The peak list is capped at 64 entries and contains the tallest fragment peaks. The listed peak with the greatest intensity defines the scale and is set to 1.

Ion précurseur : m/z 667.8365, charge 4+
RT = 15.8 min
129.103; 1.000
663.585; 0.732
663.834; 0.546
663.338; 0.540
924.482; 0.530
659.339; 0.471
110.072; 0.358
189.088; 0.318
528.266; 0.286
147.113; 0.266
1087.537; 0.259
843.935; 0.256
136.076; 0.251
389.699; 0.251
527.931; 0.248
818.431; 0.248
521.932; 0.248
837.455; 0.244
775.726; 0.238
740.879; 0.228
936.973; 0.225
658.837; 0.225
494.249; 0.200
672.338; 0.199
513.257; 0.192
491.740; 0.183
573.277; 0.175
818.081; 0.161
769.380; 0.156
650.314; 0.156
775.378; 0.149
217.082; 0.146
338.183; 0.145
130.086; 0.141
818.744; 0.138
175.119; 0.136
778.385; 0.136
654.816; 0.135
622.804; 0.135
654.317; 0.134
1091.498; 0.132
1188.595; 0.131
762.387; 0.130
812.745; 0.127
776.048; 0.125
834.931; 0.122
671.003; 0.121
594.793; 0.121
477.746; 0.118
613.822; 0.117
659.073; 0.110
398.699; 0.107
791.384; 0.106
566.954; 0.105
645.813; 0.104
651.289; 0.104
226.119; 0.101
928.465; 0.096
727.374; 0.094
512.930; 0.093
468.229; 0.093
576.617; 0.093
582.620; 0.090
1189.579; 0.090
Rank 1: SEKGEKHWYVVHTYSGYENKVK (near certain, 99%)
Calculated monoisotopic mass: 2667.3082 Da | Intensity explained: 74% | Cleavages seen: 13 of 21 | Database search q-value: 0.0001 | Source protein: Transcription termination/antitermination protein NusG (nusG, A0A1M6LZQ8) | Precursor neutral mass: 2667.317 Da | Residues the ladder does not order: S1-E2, G4-K6, G16-V21
Fragment assignments: 110.07 -> H immonium, 129.10 -> y1-H2O, 130.09 -> y1-NH3, 136.08 -> Y immonium, 147.11 -> y1, 189.09 -> a2, 217.08 -> b2, 338.18 -> internal VHT, 389.70 -> b7-H2O++, 398.70 -> b7++, 491.74 -> b8++, 494.25 -> b12+++, 527.93 -> b13+++, 528.27 -> b13+++ isotope, 573.28 -> b9++, 594.79 -> y10++, 622.80 -> b10++, 654.32 -> y11-H2O++, 654.82 -> y11-NH3++, 659.34 -> b6, 663.34 -> y11++, 663.59 -> prec-NH3++++, 663.83 -> b11-NH3++, 672.34 -> b11++, 740.88 -> b12++, 762.39 -> y13++, 775.38 -> y19+++, 778.39 -> b7-H2O, 791.38 -> b13++, 818.08 -> y20+++, 834.93 -> y14-H2O++, 837.46 -> y7, 843.94 -> y14++, 924.48 -> y8, 928.47 -> y15-NH3++, 936.97 -> y15++, 1087.54 -> y9, 1188.60 -> y10

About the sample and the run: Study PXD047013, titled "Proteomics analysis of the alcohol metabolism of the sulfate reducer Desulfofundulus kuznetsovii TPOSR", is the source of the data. The specimen is from Desulfofundulus sp. TPOSR. The sample: strain: TPOSR (DSM 110707); genome: GCF_011393055.1; material: cells; treatment: lactate (20 mM) as electron donor; time: mid-exponential phase. The proteins underwent trypsin digestion. The spectra come from Orbitrap Exploris 480, and fragmentation was by HCD.